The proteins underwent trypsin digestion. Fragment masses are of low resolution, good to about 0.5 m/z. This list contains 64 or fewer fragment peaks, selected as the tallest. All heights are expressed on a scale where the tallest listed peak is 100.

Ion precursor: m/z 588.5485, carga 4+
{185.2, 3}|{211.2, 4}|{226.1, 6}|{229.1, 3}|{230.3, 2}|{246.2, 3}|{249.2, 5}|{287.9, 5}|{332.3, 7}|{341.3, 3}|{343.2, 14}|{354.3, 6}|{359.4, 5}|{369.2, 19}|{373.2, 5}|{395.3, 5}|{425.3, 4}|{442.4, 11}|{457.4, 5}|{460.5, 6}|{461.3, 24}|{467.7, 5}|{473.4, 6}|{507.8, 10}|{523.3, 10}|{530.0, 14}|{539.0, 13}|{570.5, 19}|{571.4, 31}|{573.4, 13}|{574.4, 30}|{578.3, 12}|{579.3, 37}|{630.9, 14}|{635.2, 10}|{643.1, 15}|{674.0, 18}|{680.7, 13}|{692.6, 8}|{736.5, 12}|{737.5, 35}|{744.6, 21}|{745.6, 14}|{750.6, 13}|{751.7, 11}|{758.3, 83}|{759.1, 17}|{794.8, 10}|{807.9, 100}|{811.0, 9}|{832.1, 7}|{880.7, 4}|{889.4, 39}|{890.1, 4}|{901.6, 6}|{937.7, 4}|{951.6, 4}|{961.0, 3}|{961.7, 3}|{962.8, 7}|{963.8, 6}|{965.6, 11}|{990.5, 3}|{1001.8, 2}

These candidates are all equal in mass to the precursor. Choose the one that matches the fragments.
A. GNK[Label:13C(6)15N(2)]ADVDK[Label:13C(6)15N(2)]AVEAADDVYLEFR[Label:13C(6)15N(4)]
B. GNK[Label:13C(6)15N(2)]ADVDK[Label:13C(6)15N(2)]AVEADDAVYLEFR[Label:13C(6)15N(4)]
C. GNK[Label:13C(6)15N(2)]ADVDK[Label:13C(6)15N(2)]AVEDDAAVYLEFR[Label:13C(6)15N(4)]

Candidate A: GNK[Label:13C(6)15N(2)]ADVDK[Label:13C(6)15N(2)]AVEAADDVYLEFR[Label:13C(6)15N(4)]. Per candidate, the matched b and y ions number 18 for A, 15 for B and 15 for C.

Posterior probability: 99%
Ions assigned: {"185.2": "y1", "287.9": "y4^2", "332.3": "y2", "369.2": "y5^2", "461.3": "y3", "507.8": "b10^2", "539.0": "b16^3", "574.4": "y4", "737.5": "y5", "758.3": "b15^2", "807.9": "b16^2", "889.4": "b17^2", "951.6": "y7"}